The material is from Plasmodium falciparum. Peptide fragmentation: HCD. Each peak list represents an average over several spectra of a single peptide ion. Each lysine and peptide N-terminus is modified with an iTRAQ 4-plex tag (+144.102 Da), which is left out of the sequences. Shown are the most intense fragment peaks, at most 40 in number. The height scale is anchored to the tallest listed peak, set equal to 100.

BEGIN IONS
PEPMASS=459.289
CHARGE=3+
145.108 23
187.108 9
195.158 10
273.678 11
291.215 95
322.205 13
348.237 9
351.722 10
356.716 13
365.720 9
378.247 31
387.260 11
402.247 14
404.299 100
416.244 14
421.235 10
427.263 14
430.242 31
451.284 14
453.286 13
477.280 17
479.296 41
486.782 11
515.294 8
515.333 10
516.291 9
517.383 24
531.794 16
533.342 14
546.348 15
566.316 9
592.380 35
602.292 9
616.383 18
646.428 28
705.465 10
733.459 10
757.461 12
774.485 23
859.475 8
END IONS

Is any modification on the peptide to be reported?
Negative.

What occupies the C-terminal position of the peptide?
Lysine, i.e. K.

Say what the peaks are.
- cleaved tag, 145.11
- b2++, 273.68
- y1, 291.22
- b3++, 322.21
- b4-H2O++, 356.72
- b4++, 365.72
- y2, 404.30
- b5-H2O++, 421.24
- b5++, 430.24
- prec-H2O+++, 453.29
- b6++, 486.78
- y3, 517.38
- b2, 546.35
- y4, 646.43
- y5, 733.46
- b5, 859.48

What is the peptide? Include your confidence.
KEPSEILK, almost certain, 99%

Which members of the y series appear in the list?
y1, y2, y3, y4 and y5.

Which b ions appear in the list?
b2, b3, b4, b5 and b6.

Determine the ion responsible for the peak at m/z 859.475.
You are looking at b5 at m/z 859.475, which corresponds to the first 5 residues (KEPSE), charge 1+.